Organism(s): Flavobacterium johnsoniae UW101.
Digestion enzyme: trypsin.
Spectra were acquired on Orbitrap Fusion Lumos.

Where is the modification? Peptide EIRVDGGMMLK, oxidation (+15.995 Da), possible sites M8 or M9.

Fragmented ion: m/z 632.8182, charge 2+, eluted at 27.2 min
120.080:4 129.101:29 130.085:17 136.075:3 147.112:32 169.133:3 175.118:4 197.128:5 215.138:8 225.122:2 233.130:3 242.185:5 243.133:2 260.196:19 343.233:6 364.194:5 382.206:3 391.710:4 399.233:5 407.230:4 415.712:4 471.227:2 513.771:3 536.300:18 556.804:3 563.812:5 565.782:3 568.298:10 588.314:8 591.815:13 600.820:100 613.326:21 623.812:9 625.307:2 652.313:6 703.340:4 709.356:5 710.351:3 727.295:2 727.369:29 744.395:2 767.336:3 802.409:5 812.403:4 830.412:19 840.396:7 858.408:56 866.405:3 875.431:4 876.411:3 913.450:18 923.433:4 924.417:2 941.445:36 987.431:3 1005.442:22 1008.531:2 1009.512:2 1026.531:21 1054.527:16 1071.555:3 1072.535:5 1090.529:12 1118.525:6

The ion evidence from y(3) at 407.230 and b(8) at 858.408 matches a modified M9 and not a modification on M8. Modification site M9, peptide EIRVDGGMM(+15.99)LK.

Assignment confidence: very high
Annotated peaks: 129.101 (y(1)-H2O), 130.085 (y(1)-NH3), 147.112 (y(1)), 215.138 (a(2)), 225.122 (b(2)-H2O), 242.185 (y(2)-H2O), 243.133 (b(2)), 260.196 (y(2)), 343.233 (y(3)-CH4SO), 382.206 (b(3)-NH3), 399.233 (b(3)), 407.230 (y(3)), 536.300 (y(10)-CH4SO^2), 568.298 (y(10)^2), 588.314 (y(6)-CH4SO), 600.820 (parent-CH4SO^2), 613.326 (b(5)), 623.812 (parent-H2O^2), 652.313 (y(6)), 703.340 (y(7)-CH4SO), 709.356 (b(7)-H2O), 727.369 (b(7)), 767.336 (y(7)), 802.409 (y(8)-CH4SO), 830.412 (a(8)), 840.396 (b(8)-H2O), 858.408 (b(8)), 866.405 (y(8)), 941.445 (b(9)-CH4SO), 987.431 (b(9)-H2O), 1005.442 (b(9)), 1054.527 (b(10)-CH4SO), 1090.529 (a(10)), 1118.525 (b(10))